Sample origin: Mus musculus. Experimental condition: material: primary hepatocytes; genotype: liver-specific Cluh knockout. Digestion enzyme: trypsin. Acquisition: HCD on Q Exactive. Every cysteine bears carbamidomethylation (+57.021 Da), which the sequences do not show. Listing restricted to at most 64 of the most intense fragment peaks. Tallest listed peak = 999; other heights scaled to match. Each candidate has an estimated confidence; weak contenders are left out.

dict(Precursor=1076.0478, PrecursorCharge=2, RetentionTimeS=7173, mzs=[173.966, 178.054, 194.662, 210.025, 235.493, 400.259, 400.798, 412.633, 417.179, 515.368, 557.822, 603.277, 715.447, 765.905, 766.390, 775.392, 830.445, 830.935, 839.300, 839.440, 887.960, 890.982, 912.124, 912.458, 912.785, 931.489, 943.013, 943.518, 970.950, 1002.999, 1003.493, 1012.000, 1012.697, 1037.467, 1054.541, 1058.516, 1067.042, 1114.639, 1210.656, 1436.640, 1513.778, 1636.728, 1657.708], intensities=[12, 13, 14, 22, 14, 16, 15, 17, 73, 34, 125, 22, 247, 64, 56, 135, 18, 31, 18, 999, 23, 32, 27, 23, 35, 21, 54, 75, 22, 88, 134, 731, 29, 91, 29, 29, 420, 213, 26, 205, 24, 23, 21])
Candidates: {"GTVTDFPGFDGRADAEVLRK": "90%"}
Modified residues: none; Calculated monoisotopic mass: 2150.0756 Da; Share of listed intensity explained: 66%; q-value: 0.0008; Neutral mass: 2150.081 Da; Residues the ladder does not order: G1-D5, P7-D10, G11-D14, A15-E16, V17-R19
Annotation: [(515.368, "y4"), (715.447, "y6 +AE"), (1114.639, "y10"), (557.822, "y10 2+"), (765.905, "y14 2+"), (839.440, "y15 2+ +F"), (1037.467, "b10"), (1436.640, "b14"), (1636.728, "b16 +AE"), (1002.999, "b19 2+ +VLR"), (1513.778, "y14-NH3"), (830.445, "y15-H2O 2+"), (830.935, "y15-NH3 2+"), (887.960, "y16-H2O 2+"), (603.277, "b6-H2O"), (1067.042, "prec-H2O 2+"), (417.179, "internal-DFPG"), (1003.493, "b19 2+ isotope")]